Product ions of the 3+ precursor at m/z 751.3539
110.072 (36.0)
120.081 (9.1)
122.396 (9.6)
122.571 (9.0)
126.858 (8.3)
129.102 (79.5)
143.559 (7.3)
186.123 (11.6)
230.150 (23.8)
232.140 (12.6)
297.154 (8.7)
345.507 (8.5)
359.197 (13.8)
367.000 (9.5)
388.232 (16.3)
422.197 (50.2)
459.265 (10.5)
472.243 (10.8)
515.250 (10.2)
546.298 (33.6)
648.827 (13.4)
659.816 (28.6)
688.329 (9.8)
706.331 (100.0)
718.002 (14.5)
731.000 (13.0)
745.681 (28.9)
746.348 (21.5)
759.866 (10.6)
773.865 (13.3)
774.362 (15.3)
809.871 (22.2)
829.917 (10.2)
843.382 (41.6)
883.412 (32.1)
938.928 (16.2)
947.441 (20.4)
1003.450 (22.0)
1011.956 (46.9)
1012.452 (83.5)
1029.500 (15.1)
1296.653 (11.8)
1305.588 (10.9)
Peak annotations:
m/z 232.140: y2 +GR
m/z 388.232: y4 +GV
m/z 459.265: y5 +A
m/z 546.298: y6 +S
m/z 706.331: y7 +C(cam)
m/z 843.382: y8 +H
m/z 422.197: y8++
m/z 1029.500: y10 +SV
m/z 515.250: y10++
m/z 1296.653: y13 +GPI
m/z 648.827: y13++
m/z 809.871: y16++ +GQD(na)
m/z 883.412: y17++ +F
m/z 947.441: y18++ +Q
m/z 1011.956: y19++ +E
m/z 230.150: b2 +TK
m/z 359.197: b3 +E
m/z 773.865: b14++
m/z 688.329: y7-H2O
m/z 1012.452: y10-NH3
m/z 938.928: y18-NH3++
m/z 1003.450: y19-NH3++
m/z 745.681: parent-NH3+++
m/z 110.072: imm. H
m/z 120.081: imm. F
m/z 774.362: b14++ isotope
Shortlist:
#1 TKEQFGQDGPISVHC(cam)SAGVGR with a sodium ion in place of a proton (+21.982 Da) (unlocalised) (prob. 90%)
Precursor neutral mass: 2251.040 Da

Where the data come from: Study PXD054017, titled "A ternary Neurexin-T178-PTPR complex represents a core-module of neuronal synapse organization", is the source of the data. The study's record names Mus musculus and Rattus norvegicus. The peptides result from digestion with trypsin.